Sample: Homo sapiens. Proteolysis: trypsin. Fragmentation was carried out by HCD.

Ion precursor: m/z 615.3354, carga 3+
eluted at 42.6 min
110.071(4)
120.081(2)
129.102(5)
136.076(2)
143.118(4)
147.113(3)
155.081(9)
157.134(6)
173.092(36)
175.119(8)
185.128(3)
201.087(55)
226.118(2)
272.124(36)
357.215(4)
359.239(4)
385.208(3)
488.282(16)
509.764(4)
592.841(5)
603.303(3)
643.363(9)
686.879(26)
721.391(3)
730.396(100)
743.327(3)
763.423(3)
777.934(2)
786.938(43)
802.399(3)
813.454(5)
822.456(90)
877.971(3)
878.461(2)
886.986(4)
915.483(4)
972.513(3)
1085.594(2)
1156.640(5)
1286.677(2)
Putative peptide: AEALSSTLRLAQDEALR - 99%
Elemental formula: C77H134N24O28; Precursor mass error: +2.4 ppm; Intensity explained: 90%; Backbone bonds with an ion: 13 of 16; Organism: Homo sapiens; Neutral mass: 1842.984 Da
Identified fragments:
157.13	internal-AL-CO
173.09	a2
175.12	y1
185.13	internal-AL
201.09	b2
272.12	b3
357.22	a4
359.24	y3
385.21	b4
488.28	y4
592.84	y10(2+)
603.30	y5
643.36	y11(2+)
686.88	y12(2+)
721.39	y13-H2O(2+)
730.40	y13(2+)
777.93	y14-H2O(2+)
786.94	y14(2+)
802.40	y7
813.45	y15-H2O(2+)
822.46	y15(2+)
877.97	y16-H2O(2+)
878.46	y16-NH3(2+)
886.99	y16(2+)
915.48	y8